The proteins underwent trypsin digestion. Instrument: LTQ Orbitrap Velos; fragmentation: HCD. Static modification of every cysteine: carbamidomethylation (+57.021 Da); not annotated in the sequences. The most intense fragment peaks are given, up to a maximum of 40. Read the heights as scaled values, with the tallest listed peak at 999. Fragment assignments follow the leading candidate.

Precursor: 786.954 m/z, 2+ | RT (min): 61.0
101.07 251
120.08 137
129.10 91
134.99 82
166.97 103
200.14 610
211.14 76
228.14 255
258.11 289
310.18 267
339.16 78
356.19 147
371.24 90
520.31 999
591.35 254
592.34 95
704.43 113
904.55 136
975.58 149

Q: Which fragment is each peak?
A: immonium Q = 101.07; y1-H2O = 129.10; a2 = 200.14; int PL = 211.14; b2 = 228.14; int QE = 258.11; y2 = 310.18; b3-NH3 = 339.16; b3 = 356.19; y4 = 520.31; y5 = 591.35; y6 = 704.43; y8 = 904.55; y9 = 975.58

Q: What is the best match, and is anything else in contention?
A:
1. NLQELATVLAPLYK, probability 99%

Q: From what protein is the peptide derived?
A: Methylcytosine dioxygenase TET1 (Tet1, Q3URK3), residues 1595 to 1608.

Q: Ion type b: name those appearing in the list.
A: b2 and b3.

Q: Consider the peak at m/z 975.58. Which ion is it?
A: Ion y9 is the peak at m/z 975.58: the last 9 residues (ATVLAPLYK), charge 1+.